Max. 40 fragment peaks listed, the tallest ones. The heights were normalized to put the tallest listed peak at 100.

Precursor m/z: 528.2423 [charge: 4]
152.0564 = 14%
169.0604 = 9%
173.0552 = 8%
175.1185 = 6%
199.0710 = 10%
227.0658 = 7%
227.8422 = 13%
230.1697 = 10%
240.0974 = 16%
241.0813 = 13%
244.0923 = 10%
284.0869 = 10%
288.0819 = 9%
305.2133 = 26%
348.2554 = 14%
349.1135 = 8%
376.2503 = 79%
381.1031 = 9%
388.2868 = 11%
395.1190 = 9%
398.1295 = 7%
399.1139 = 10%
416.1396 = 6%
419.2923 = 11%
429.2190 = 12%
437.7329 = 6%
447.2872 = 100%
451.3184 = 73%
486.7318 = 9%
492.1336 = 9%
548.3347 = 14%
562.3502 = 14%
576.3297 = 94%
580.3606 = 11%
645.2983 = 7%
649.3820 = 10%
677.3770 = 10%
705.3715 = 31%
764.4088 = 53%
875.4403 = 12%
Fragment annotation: 451.3184 y1 +K[+304.2071]; 580.3606 y2 +E; 376.2503 b1 +[+304.2071]-A; 447.2872 b2 +A; 576.3297 b3 +E; 705.3715 b4 +E; 562.3502 y2-18; 649.3820 y3-98; 764.4088 y4-98; 348.2554 a1; 419.2923 a2; 548.3347 a3; 677.3770 a4; 173.0552 int. GD; 244.0923 int. DQ; 288.0819 int. GDD; 416.1396 int. QGDD; 305.2133 cleaved tag
Candidate sequences:
* [+304.2071]-AAEEQGDDQDS[+79.9663]EK[+304.2071] - 99%
PTMs: a TMTpro tag on the N-terminus, phosphorylation on S11 and a TMTpro tag on K13; Elemental formula: C70[13C]14H135N18[15N]4O38P; Monoisotopic mass: 2108.9396 Da; Mass error: +0.2 ppm; Intensity explained: 72%; Bond coverage: 6 of 12; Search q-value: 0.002; Species: Homo sapiens; Precursor neutral mass: 2108.940 Da; Order taken from the database: Q5-S11

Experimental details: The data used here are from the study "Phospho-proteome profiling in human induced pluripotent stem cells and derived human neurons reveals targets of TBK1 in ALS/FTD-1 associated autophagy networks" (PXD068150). The sample analysed here came from Homo sapiens. Recorded for this sample: method: TMTpro 18-plex, Orbitrap HCD MS2. Protease: trypsin. These are HCD spectra.